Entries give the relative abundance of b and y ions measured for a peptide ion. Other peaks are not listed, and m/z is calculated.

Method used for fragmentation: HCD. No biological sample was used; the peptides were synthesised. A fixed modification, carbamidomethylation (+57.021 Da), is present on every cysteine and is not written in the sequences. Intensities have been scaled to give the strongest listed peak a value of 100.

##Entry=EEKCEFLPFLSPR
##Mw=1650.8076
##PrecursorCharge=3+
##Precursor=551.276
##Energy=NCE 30
mass | relative abundance | Annotation
--- | --- | ---
175.119 | 1 | y1
259.092 | 1 | b2
272.172 | 3 | y2
358.708 | 60 | y6++
359.204 | 30 | y3
387.187 | 1 | b3
412.168 | 2 | b6++
415.250 | 2 | y7++
468.710 | 1 | b7++
472.288 | 29 | y4
517.237 | 1 | b8++
547.218 | 2 | b4
619.356 | 28 | y5
676.261 | 6 | b5
697.368 | 1 | y11++
716.409 | 100 | y6
823.329 | 14 | b6
829.493 | 2 | y7
936.413 | 6 | b7

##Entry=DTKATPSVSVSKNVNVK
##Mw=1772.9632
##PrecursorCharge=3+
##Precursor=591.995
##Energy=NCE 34
mass | relative abundance | Annotation
--- | --- | ---
147.113 | 36 | y1
173.092 | 5 | b3++
217.082 | 13 | b2
230.150 | 10 | y4++
246.181 | 12 | y2
307.661 | 3 | b6++
345.177 | 5 | b3
351.177 | 2 | b7++
351.219 | 4 | y6++
360.224 | 18 | y3
394.735 | 20 | y7++
416.214 | 20 | b4
444.269 | 8 | y8++
459.293 | 10 | y4
487.785 | 21 | y9++
517.262 | 30 | b5
537.319 | 9 | y10++
573.336 | 32 | y5
580.835 | 8 | y11++
629.362 | 100 | y12++
658.346 | 5 | b13++
679.886 | 29 | y13++
701.346 | 18 | b7
701.430 | 11 | y6
715.404 | 35 | y14++
779.452 | 11 | y15++
788.462 | 65 | y7
800.415 | 10 | b8
887.531 | 17 | y8
974.563 | 43 | y9
986.515 | 2 | b10
1073.631 | 6 | y10
1160.663 | 7 | y11
1257.716 | 6 | y12

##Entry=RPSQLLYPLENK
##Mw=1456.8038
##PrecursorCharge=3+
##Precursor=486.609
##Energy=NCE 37
mass | relative abundance | Annotation
--- | --- | ---
147.113 | 14 | y1
235.130 | 4 | b4++
254.161 | 10 | b2
261.156 | 35 | y2
291.672 | 4 | b5++
300.671 | 21 | y5++
341.193 | 10 | b3
348.214 | 2 | b6++
382.203 | 1 | y6++
390.198 | 19 | y3
429.745 | 1 | b7++
469.252 | 73 | b4
495.287 | 1 | y8++
503.282 | 21 | y4
582.336 | 100 | b5
600.335 | 70 | y5
695.420 | 62 | b6
763.398 | 15 | y6
858.483 | 5 | b7
876.483 | 1 | y7

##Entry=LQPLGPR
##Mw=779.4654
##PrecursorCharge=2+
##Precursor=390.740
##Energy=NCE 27
mass | relative abundance | Annotation
--- | --- | ---
175.119 | 1 | y1
221.642 | 1 | y4++
242.150 | 16 | b2
270.169 | 19 | y5++
272.172 | 1 | y2
329.193 | 7 | y3
339.203 | 1 | b3
442.277 | 5 | y4
539.330 | 100 | y5
667.389 | 1 | y6

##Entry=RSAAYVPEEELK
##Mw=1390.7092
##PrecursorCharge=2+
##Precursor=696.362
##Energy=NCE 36
mass | relative abundance | Annotation
--- | --- | ---
147.113 | 46 | y1
244.140 | 1 | b2
260.197 | 37 | y2
324.677 | 1 | b6++
373.203 | 2 | b7++
386.215 | 6 | b4
389.239 | 6 | y3
518.282 | 10 | y4
549.278 | 30 | b5
648.346 | 100 | b6
744.377 | 23 | y6
874.442 | 32 | b8
1003.484 | 34 | b9
1132.527 | 53 | b10
1245.611 | 7 | b11

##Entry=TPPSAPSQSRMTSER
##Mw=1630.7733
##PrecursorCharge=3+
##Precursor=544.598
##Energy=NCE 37
mass | relative abundance | Annotation
--- | --- | ---
175.119 | 15 | y1
199.108 | 8 | b2
304.162 | 1 | y2
391.194 | 1 | y3
541.256 | 1 | y9++
589.783 | 17 | y10++
623.282 | 1 | y5
625.301 | 11 | y11++
668.817 | 31 | y12++
717.344 | 100 | y13++
765.870 | 1 | y14++
766.373 | 1 | b8

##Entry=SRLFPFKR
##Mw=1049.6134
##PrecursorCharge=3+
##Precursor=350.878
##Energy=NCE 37
mass | relative abundance | Annotation
--- | --- | ---
175.119 | 96 | y1
244.140 | 100 | b2
274.171 | 3 | y4++
303.214 | 33 | y2
357.224 | 52 | b3
450.282 | 58 | y3
504.293 | 48 | b4
547.335 | 40 | y4
694.404 | 2 | y5

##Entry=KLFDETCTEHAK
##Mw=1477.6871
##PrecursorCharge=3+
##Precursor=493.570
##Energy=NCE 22
mass | relative abundance | Annotation
--- | --- | ---
147.113 | 10 | y1
178.108 | 4 | y3++
218.150 | 15 | y2
242.186 | 11 | b2
242.629 | 1 | y4++
293.153 | 11 | y5++
317.166 | 2 | b5++
355.209 | 13 | y3
367.690 | 11 | b6++
373.169 | 27 | y6++
389.255 | 5 | b3
423.692 | 38 | y7++
447.705 | 2 | b7++
484.251 | 27 | y4
498.229 | 1 | b8++
504.282 | 21 | b4
545.727 | 20 | y9++
585.299 | 74 | y5
619.261 | 92 | y10++
631.280 | 17 | b10++
633.324 | 40 | b5
666.798 | 21 | b11++
675.803 | 100 | y11++
734.372 | 22 | b6
745.330 | 42 | y6
846.377 | 9 | y7
894.403 | 4 | b7
975.420 | 3 | y8
995.450 | 1 | b8
1090.447 | 5 | y9
1124.493 | 3 | b9
1237.515 | 1 | y10

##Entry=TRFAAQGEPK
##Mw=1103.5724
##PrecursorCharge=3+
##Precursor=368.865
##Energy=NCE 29
mass | relative abundance | Annotation
--- | --- | ---
147.113 | 17 | y1
238.634 | 3 | b4++
244.166 | 100 | y2
258.156 | 22 | b2
274.153 | 2 | b5++
405.224 | 27 | b3
430.230 | 30 | y4
476.262 | 70 | b4
547.299 | 38 | b5
558.288 | 8 | y5
629.325 | 3 | y6